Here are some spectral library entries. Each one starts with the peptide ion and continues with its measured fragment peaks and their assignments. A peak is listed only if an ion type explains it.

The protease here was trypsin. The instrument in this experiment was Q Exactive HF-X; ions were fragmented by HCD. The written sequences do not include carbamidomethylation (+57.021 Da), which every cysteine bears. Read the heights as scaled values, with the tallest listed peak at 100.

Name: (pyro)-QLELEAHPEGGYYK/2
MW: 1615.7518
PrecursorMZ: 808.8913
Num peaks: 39
102.056 10 Imm-E
110.073 27 Imm-H
129.104 28 y1-H2O
130.088 16 y1-NH3
136.078 41 Imm-Y
147.115 37 y1
181.110 4 internal-AH-CO
197.131 7 a2
201.090 6 internal-EA
209.106 6 internal-AH
215.141 7 internal-LE-CO
225.126 10 b2
243.137 21 internal-LE
314.175 9 internal-LEA
354.170 36 b3
439.262 11 a4
467.257 27 b4
475.728 10 y8^2
504.214 5 internal-PEGGY
575.764 7 y10^2
587.286 17 y5
596.296 21 b5
632.314 13 y11^2
667.328 6 b6
696.837 4 y12^2
716.336 7 y6
776.400 20 a7
795.367 5 y7-H2O
799.884 6 prec-H2O^2
800.390 7 prec-NH3^2
804.401 34 b7
813.388 100 y7
932.443 6 y8-H2O
950.453 23 y8
1021.489 23 y9
1030.506 7 b9
1144.547 6 b11
1150.526 12 y10
1307.599 14 b12
Reliability: 99%

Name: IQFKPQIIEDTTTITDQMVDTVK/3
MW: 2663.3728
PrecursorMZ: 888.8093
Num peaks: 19
120.083 2 Imm-F
129.104 4 y1-H2O
130.088 2 y1-NH3
147.115 5 y1
242.153 6 b2
346.128 2 internal-EDT
462.262 3 y4
561.332 2 y5
606.840 2 b10^2
749.410 2 b13-H2O^2
775.382 100 y14-H2O^2
820.434 2 y7
855.527 3 b7
935.460 4 y8
968.606 2 b8
1036.510 11 y9
1149.593 4 y10
1250.642 10 y11
1549.757 8 y14-H2O
Reliability: 99%

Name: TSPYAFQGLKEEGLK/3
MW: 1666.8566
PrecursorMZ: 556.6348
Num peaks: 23
101.073 11 Imm-Q
102.057 8 Imm-E
120.083 60 Imm-F
129.104 50 y1-H2O
130.088 18 y1-NH3
136.078 32 Imm-Y
147.115 35 y1
161.094 70 a2
171.079 9 b2-H2O
189.090 69 b2
317.223 13 y3
332.165 26 internal-PYA
492.779 8 y9-NH3^2
493.939 100 y13^3
574.826 20 y10^2
610.346 59 y11^2
691.878 67 y12^2
703.406 14 y6
740.405 60 y13^2
873.517 24 y8
1001.572 9 y9
1148.649 12 y10
1219.689 11 y11
Reliability: 99%

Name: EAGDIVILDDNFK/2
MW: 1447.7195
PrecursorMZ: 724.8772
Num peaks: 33
102.057 6 a1
129.104 12 y1-H2O
130.088 4 y1-NH3
147.115 11 y1
173.058 8 internal-GD
173.095 26 a2
183.079 24 b2-H2O
185.167 8 internal-IV-CO
201.090 14 b2
201.126 5 internal-DI-CO
213.163 10 internal-IV
229.122 6 internal-DI
244.097 8 internal-AGD
286.143 11 internal-GDI
294.186 7 y2
355.129 76 b4-H2O
373.139 34 b4
385.213 9 internal-GDIV
391.204 4 y3-NH3
408.231 16 y3
468.215 35 b5-H2O
486.224 18 b5
523.258 24 y4
557.303 7 a6
567.284 15 b6-H2O
585.300 10 b6
638.286 34 y5
751.372 67 y6
847.432 9 y7-NH3
864.458 100 y7
963.526 95 y8
1076.611 16 y9
1248.664 16 y11
Reliability: 99%

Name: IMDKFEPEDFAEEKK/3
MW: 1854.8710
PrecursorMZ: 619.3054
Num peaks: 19
102.057 10 Imm-E
120.083 41 Imm-F
129.104 100 y1-H2O
130.088 12 y1-NH3
147.115 29 y1
217.140 64 a2
275.211 19 y2
520.246 10 internal-DKFE
533.303 12 y4
546.771 21 y9^2
604.339 27 y5
726.836 17 b12^2
751.409 19 y6
764.373 16 b6
806.392 19 y13^2
866.440 21 y7
871.910 22 y14^2
995.488 13 y8
1092.535 32 y9
Reliability: 99%

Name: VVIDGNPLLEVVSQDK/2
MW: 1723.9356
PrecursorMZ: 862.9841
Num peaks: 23
129.104 20 y1-H2O
147.115 16 y1
171.151 57 a2
199.147 71 b2
201.126 7 internal-ID-CO
229.121 10 internal-ID
262.143 7 y2
312.233 8 b3
372.194 7 y3-H2O
400.188 12 internal-IDGN
477.237 34 y4
564.327 14 y10^2
576.307 21 y5
598.332 10 b6
675.379 17 y6
804.421 25 y7
917.509 22 y8
1030.593 7 y9
1127.645 100 y10
1241.691 9 y11
1298.711 18 y12
1413.741 26 y13
1526.824 17 y14
Reliability: 99%